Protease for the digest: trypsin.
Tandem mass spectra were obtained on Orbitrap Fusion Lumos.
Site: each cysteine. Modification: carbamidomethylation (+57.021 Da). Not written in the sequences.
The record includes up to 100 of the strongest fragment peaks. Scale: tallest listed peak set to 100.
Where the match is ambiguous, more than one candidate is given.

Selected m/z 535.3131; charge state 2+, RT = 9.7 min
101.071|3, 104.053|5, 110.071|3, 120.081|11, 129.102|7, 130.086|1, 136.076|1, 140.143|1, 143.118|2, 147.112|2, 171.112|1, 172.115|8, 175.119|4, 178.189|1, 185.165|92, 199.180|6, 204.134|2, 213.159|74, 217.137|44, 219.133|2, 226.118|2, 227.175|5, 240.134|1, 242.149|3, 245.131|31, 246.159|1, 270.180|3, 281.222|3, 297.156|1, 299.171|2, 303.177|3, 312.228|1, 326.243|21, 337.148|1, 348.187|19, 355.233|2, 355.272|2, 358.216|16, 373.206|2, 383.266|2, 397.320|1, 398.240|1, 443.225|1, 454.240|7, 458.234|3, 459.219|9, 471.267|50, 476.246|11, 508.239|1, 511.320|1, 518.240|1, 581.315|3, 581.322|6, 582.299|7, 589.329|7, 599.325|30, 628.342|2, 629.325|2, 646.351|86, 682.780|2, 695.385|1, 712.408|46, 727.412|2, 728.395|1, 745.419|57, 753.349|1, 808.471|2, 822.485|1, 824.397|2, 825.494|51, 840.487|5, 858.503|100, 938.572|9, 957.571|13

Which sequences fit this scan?
* MLLLQPQAR - confident

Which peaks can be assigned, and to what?
101.071 (imm. Q) | 104.053 (imm. M) | 175.119 (y1+) | 217.137 (a2+) | 245.131 (b2+) | 297.156 (int(PQA)) | 355.233 (int(LLQ)) | 358.216 (b3+) | 454.240 (y4-NH3+) | 471.267 (y4+) | 582.299 (y5-NH3+) | 599.325 (y5+) | 695.385 (y6-NH3+) | 712.408 (y6+) | 808.471 (y7-NH3+) | 825.494 (y7+) | 938.572 (y8+)

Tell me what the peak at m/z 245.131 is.
The peak at m/z 245.131 comes from b2+, that is, the first 2 residues (ML), charge 1+.

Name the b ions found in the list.
b2 and b3.